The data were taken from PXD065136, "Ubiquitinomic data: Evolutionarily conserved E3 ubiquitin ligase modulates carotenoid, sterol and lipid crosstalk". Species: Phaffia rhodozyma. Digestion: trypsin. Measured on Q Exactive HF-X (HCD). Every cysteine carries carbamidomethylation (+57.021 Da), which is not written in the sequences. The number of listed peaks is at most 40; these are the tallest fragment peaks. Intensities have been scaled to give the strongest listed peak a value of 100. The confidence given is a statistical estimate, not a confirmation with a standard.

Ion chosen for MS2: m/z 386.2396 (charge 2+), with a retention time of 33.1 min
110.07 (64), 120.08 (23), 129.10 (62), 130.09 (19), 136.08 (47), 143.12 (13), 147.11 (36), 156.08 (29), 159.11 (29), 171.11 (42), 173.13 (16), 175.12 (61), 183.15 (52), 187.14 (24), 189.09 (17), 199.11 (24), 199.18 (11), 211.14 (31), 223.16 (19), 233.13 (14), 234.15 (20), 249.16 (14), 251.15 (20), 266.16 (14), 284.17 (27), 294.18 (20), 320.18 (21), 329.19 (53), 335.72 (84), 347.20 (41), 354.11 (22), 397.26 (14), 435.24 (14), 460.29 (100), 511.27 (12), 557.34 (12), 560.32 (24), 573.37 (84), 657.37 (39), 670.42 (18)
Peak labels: 175.12 is y1; 460.29 is y4; 573.37 is y5; 670.42 is y6; 335.72 is y6²⁺; 199.11 is b2; 294.18 is b3-H2O; 171.11 is a2
Candidate: TPLTLAR, highly likely
Formula: C34H62N10O10; Intensity explained: 34%; Cleavages seen: 4 of 6; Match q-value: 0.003; Protein: Mitochondrial/chloroplast ribosomal protein L17 (A0A0F7STC5); Organism: Phaffia rhodozyma; Measured neutral mass: 770.465 Da; Stretches of unproven order: T4-A6